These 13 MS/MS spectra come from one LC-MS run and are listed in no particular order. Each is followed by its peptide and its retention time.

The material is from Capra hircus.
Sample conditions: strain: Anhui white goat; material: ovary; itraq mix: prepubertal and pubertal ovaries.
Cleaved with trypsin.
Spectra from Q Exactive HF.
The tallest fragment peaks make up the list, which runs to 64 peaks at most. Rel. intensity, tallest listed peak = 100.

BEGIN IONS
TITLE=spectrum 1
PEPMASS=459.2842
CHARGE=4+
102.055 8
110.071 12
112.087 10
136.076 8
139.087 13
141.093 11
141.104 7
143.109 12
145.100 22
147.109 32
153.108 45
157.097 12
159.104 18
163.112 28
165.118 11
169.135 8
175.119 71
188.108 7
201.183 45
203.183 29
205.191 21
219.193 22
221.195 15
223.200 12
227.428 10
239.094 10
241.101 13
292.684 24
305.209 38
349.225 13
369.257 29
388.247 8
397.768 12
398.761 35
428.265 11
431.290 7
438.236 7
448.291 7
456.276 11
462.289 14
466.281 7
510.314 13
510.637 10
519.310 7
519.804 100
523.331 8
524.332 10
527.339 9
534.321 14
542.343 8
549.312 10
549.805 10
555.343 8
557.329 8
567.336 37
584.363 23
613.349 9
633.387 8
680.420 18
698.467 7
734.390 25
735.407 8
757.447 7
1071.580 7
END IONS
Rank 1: [iTRAQ8plex]-K[iTRAQ8plex]GEDVLGPVRR
Confidence in the match: 99%
Alternative assignments: none found
Interpreted peaks: imm. E (102.055), imm. R-NH3 (112.087), y1 (175.119), y5^2 (292.684), cleaved tag (305.209), y6^2 (349.225), b1^2 (369.257), b2^2 (397.768), y7^2 (398.761), y8^2 (456.276), b3^2 (462.289), y4-NH3 (510.314), b4^2 (519.804), y4 (527.339), y10^2 (549.312), y5-NH3 (567.336), y5 (584.363), y6-NH3 (680.420)
Retention time: 27.5 min

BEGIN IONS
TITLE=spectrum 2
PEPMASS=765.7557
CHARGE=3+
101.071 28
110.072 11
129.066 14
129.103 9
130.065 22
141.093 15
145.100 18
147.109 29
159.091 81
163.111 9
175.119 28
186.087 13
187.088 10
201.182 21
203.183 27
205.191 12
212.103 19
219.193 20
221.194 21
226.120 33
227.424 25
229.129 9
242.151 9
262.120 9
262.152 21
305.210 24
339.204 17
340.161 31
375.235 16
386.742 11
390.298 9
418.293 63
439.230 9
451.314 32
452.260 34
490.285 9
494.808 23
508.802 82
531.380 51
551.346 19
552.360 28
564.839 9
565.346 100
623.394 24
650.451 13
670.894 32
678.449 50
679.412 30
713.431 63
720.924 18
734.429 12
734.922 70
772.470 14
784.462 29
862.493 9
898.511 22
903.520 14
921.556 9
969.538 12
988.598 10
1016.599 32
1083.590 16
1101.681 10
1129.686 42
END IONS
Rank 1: [iTRAQ8plex]-LLFWGGSFGGAGQPQLISR
Confidence in the match: 99%
Alternative assignments: none found
Interpreted peaks: imm. Q (101.071), imm. W (159.091), y1 (175.119), int GGA (186.087), int FGG (262.120), y2 (262.152), cleaved tag (305.210), int PQL (339.204), y3 (375.235), a1 (390.298), b1 (418.293), b2 (531.380), a3 (650.451), b3 (678.449), y6 (713.431), y8 (898.511), b5 (921.556), y9 (969.538), y11 (1083.590)
Retention time: 57.9 min

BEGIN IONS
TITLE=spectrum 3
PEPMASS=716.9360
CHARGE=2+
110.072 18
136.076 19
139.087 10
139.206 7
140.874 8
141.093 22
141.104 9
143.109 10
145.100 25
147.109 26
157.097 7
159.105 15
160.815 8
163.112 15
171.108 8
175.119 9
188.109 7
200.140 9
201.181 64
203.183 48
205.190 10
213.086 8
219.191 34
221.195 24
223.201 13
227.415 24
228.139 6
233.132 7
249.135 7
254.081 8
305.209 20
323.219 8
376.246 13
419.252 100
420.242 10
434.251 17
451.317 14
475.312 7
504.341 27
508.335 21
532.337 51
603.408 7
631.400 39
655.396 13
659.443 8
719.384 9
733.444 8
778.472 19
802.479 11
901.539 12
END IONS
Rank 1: [iTRAQ8plex]-NIVFFGK[iTRAQ8plex]
Confidence in the match: 99%
Alternative assignments: none found
Interpreted peaks: cleaved tag (305.209), b1 (419.252), y1 (451.317), a2 (504.341), y2 (508.335), b2 (532.337), a3 (603.408), b3 (631.400), y3 (655.396), b4 (778.472), y4 (802.479), y5 (901.539)
Retention time: 45.4 min

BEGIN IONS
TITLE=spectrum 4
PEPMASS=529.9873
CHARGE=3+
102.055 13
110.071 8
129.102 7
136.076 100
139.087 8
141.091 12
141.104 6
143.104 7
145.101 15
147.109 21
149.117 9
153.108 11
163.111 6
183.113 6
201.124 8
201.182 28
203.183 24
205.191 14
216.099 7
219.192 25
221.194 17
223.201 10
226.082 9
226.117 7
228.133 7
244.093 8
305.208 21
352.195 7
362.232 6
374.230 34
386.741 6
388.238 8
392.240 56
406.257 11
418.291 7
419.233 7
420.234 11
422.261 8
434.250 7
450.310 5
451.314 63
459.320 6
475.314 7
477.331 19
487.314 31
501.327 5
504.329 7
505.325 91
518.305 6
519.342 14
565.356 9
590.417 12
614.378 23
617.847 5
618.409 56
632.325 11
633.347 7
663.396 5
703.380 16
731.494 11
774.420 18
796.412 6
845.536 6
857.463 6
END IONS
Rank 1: [iTRAQ8plex]-SIILNEYK[iTRAQ8plex]
Confidence in the match: 99%
Alternative assignments: none found
Interpreted peaks: imm. E (102.055), imm. Y (136.076), int NE-CO (216.099), int NE-H2O (226.082), int LN (228.133), int NE (244.093), cleaved tag (305.208), b1 (392.240), y4-H2O^2 (420.234), y1 (451.314), a2 (477.331), b2-H2O (487.314), b2 (505.325), a3 (590.417), y2 (614.378), b3 (618.409), b4 (731.494), b5 (845.536), y4 (857.463)
Retention time: 41.2 min

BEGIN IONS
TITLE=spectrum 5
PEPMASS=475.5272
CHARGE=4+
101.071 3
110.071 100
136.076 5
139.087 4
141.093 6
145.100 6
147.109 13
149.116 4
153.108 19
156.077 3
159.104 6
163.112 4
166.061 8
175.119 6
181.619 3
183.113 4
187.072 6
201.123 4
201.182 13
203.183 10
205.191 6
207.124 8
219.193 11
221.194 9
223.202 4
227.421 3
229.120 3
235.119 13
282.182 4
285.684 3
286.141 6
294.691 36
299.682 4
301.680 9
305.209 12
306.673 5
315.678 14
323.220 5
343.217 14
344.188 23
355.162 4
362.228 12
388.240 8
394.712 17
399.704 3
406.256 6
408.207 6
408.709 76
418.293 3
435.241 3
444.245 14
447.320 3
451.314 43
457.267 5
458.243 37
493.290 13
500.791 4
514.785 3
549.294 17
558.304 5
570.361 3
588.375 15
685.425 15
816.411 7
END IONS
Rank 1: [iTRAQ8plex]-TSHGEVISVPHK[iTRAQ8plex]
Confidence in the match: 99%
Alternative assignments: none found
Interpreted peaks: imm. H (110.071), int IS-H2O (183.113), int GE (187.072), int IS (201.123), int PH-CO (207.124), int PH (235.119), int GEV (286.141), y2^2 (294.691), cleaved tag (305.209), b3-H2O^2 (306.673), b3^2 (315.678), y3^2 (343.217), b4^2 (344.188), b5-H2O^2 (399.704), b1 (406.256), b5^2 (408.709), y1 (451.314), b6^2 (458.243), b2 (493.290), b7^2 (514.785), b8-H2O^2 (549.294), b8^2 (558.304), y2-H2O (570.361), y2 (588.375), y3 (685.425), b5 (816.411)
Retention time: 28.3 min

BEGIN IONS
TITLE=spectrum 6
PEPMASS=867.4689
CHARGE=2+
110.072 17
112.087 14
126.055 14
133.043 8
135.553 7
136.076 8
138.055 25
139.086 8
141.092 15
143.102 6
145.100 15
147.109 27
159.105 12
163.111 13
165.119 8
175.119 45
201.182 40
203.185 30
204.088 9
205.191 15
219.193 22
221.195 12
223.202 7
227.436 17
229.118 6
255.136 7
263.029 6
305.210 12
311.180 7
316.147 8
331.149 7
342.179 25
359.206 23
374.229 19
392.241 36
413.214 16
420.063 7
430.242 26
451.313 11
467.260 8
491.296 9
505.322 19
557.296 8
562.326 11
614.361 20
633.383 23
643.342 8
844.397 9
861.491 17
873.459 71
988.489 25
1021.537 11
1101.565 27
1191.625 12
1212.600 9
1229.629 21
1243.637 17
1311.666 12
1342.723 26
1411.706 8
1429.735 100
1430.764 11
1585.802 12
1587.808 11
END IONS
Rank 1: [iTRAQ8plex]-SLQIDC[Carbamidomethyl]VAIAPSR
Confidence in the match: 90%
Alternative assignments: none found
Interpreted peaks: imm. R-NH3 (112.087), imm. C(cam) (133.043), y1 (175.119), int ID (229.118), cleaved tag (305.210), y3-NH3 (342.179), y3 (359.206), b1 (392.241), y4-NH3 (413.214), y4 (430.242), b2 (505.322), y6 (614.361), b3 (633.383), b5 (861.491), y8 (873.459), y9 (988.489), b6 (1021.537), y10 (1101.565), b8 (1191.625), y11-NH3 (1212.600), y11 (1229.629), y12 (1342.723)
Retention time: 42.5 min

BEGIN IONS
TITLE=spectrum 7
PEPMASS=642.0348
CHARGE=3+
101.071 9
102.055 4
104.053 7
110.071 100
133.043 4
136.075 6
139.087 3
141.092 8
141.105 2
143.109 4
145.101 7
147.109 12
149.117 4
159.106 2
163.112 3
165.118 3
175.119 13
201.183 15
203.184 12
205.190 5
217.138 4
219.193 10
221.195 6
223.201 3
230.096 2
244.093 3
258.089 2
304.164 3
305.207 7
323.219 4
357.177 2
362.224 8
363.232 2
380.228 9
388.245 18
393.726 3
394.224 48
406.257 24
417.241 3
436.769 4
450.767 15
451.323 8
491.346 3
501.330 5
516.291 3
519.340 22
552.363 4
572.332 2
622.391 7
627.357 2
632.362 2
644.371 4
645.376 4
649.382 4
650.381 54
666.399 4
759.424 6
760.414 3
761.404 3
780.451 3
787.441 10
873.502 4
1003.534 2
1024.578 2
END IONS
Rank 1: [iTRAQ8plex]-TIMHLMINNTK[iTRAQ8plex]
Confidence in the match: 99%
Alternative assignments: none found
Interpreted peaks: imm. M (104.053), imm. H (110.071), b4^2 (394.224), b1 (406.257), b5^2 (450.767), y1 (451.323), a2 (491.346), b2-H2O (501.330), b6^2 (516.291), b2 (519.340), y2 (552.363), a3 (622.391), b3-H2O (632.362), y3-NH3 (649.382), b3 (650.381), y3 (666.399), y4 (780.451), b4 (787.441), y6 (1024.578)
Retention time: 42.2 min

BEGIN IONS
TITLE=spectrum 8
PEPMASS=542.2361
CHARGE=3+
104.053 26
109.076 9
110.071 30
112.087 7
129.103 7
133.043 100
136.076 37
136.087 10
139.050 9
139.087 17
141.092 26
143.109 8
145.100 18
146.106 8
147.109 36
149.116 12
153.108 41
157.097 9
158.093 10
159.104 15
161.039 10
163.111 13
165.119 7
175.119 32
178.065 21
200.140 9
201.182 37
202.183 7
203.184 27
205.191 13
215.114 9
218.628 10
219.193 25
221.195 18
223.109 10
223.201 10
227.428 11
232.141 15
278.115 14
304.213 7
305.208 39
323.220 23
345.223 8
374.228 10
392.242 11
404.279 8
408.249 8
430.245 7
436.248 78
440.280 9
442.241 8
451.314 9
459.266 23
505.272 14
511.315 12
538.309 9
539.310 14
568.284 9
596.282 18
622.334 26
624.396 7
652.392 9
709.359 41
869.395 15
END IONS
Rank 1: [iTRAQ8plex]-MC[Carbamidomethyl]C[Carbamidomethyl]C[Carbamidomethyl]SYNIGR
Confidence in the match: 99%
Alternative assignments: none found
Interpreted peaks: imm. M (104.053), imm. R-NH3 (112.087), imm. C(cam) (133.043), imm. Y (136.076), y1-NH3 (158.093), y1 (175.119), y2-NH3 (215.114), y2 (232.141), y3 (345.223), b1 (436.248), y4-NH3 (442.241), y4 (459.266), a2 (568.284), b2 (596.282), y5 (622.334), y6 (709.359), y7 (869.395)
Retention time: 31.3 min

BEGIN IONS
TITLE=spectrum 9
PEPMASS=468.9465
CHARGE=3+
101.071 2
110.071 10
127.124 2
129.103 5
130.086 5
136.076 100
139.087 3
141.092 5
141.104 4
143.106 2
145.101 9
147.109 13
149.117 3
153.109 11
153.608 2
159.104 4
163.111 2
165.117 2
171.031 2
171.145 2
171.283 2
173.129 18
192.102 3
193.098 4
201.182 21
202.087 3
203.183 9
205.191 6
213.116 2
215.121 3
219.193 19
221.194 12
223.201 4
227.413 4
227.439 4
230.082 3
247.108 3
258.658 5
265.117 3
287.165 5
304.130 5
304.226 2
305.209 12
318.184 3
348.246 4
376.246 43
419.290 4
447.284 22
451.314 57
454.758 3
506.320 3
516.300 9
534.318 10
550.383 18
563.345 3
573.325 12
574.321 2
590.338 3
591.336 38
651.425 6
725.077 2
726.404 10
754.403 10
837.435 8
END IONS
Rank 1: [iTRAQ8plex]-AASGYTVK[iTRAQ8plex]
Confidence in the match: 99%
Alternative assignments: none found
Interpreted peaks: imm. Y (136.076), int YT-H2O (247.108), int YT (265.117), cleaved tag (305.209), b1 (376.246), a2 (419.290), b2 (447.284), y1 (451.314), a3 (506.320), b3-H2O (516.300), b3 (534.318), y2 (550.383), a4 (563.345), b4-H2O (573.325), b4 (591.336), y3 (651.425), a5 (726.404), b5 (754.403), b6-H2O (837.435)
Retention time: 27.8 min

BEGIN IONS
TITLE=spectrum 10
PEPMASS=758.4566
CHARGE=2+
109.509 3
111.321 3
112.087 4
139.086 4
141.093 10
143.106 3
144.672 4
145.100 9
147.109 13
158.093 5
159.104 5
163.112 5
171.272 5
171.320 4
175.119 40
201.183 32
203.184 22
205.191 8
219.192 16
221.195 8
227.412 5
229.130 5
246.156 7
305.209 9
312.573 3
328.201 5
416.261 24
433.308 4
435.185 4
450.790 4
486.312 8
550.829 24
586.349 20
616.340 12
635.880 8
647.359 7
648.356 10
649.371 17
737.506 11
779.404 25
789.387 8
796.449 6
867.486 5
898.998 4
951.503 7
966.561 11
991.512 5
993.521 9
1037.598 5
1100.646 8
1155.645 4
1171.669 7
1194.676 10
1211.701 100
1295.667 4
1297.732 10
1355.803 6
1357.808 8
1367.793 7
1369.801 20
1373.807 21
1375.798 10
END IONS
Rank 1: [iTRAQ8plex]-K[iTRAQ8plex]YAEAVAR
Confidence in the match: 95%
Alternative assignments: none found
Interpreted peaks: imm. R-NH3 (112.087), y1-NH3 (158.093), y1 (175.119), y2-NH3 (229.130), y2 (246.156), y3-NH3 (328.201), y4 (416.261), int YAEA (435.185), b4^2 (550.829), b5^2 (586.349), y6 (616.340), b6^2 (635.880), b1 (737.506), y7 (779.404), b4 (1100.646)
Retention time: 25.4 min

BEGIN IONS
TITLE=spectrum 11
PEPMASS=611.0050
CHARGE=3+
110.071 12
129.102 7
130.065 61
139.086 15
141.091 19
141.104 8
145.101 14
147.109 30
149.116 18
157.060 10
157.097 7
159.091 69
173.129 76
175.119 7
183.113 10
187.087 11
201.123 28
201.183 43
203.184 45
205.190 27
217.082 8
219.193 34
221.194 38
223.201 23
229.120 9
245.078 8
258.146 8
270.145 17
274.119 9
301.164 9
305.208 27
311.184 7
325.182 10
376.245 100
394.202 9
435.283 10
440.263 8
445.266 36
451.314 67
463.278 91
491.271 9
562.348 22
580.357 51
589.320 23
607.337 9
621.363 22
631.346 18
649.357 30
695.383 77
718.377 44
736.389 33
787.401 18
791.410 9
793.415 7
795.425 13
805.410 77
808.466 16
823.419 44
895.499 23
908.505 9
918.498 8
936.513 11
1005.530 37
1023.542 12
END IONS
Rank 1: [iTRAQ8plex]-ASWSSLSIDEK[iTRAQ8plex]
Confidence in the match: 99%
Alternative assignments: none found
Interpreted peaks: imm. W (159.091), int SL-CO (173.129), int SL-H2O (183.113), int SL (201.123), int DE-CO (217.082), int DE (245.078), int SW (274.119), cleaved tag (305.208), b1 (376.245), a2 (435.283), b2-H2O (445.266), y1 (451.314), b2 (463.278), y2-H2O (562.348), y2 (580.357), a3 (621.363), b3-H2O (631.346), b3 (649.357), y3 (695.383), b4-H2O (718.377), b4 (736.389), a5 (795.425), b5-H2O (805.410), y4 (808.466), b5 (823.419), y5 (895.499), b6-H2O (918.498), b7-H2O (1005.530), b7 (1023.542)
Retention time: 41.8 min

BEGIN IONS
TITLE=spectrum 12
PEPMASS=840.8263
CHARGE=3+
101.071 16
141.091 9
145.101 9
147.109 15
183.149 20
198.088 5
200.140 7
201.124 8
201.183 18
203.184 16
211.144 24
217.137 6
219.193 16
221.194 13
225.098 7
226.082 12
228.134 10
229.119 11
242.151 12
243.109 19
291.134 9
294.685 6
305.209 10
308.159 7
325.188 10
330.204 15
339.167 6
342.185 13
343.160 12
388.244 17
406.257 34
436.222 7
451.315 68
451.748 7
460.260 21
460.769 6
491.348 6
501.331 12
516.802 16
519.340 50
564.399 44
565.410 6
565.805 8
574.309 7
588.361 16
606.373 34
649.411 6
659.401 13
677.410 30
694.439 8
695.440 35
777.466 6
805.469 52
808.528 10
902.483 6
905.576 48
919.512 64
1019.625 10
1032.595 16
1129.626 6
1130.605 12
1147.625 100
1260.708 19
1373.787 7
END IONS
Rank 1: [iTRAQ8plex]-TISAQNIDILQNPLMIK[iTRAQ8plex]
Confidence in the match: 99%
Alternative assignments: none found
Interpreted peaks: imm. Q (101.071), int PL-CO (183.149), int NI-CO (200.140), int IS (201.124), int PL (211.144), int NI (228.134), int ID (229.119), int LQ (242.151), int QN (243.109), cleaved tag (305.209), int NPL (325.188), int PLM (342.185), int NID (343.160), b1 (406.257), y1 (451.315), a2 (491.348), b2-H2O (501.331), b2 (519.340), y2 (564.399), b3-H2O (588.361), b3 (606.373), b4-H2O (659.401), b4 (677.410), y3 (695.440), b5 (805.469), y4 (808.528), b6-NH3 (902.483), y5 (905.576), b6 (919.512), y6 (1019.625), b7 (1032.595), b8-NH3 (1130.605), b8 (1147.625), b9 (1260.708), b10 (1373.787)
Retention time: 56.5 min

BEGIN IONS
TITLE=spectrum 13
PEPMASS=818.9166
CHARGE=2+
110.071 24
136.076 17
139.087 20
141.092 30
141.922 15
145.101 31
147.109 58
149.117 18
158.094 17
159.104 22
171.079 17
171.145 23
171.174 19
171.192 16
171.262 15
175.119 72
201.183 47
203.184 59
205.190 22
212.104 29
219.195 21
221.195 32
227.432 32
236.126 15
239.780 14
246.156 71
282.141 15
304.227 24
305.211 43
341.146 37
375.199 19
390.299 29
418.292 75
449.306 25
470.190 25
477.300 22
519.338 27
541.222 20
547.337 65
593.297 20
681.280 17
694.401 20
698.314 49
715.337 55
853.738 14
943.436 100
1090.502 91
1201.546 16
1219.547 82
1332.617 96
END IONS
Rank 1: [iTRAQ8plex]-IEFPMPNEEAR
Confidence in the match: 99%
Alternative assignments: none found
Interpreted peaks: y1-NH3 (158.094), y1 (175.119), int PN (212.104), y2 (246.156), cleaved tag (305.211), int PNE (341.146), y3 (375.199), a1 (390.299), b1 (418.292), int PNEE (470.190), a2 (519.338), int PNEEA (541.222), b2 (547.337), b3 (694.401), y6-NH3 (698.314), y6 (715.337), y8 (943.436), y9 (1090.502), y10-H2O (1201.546), y10 (1219.547)
Retention time: 45.1 min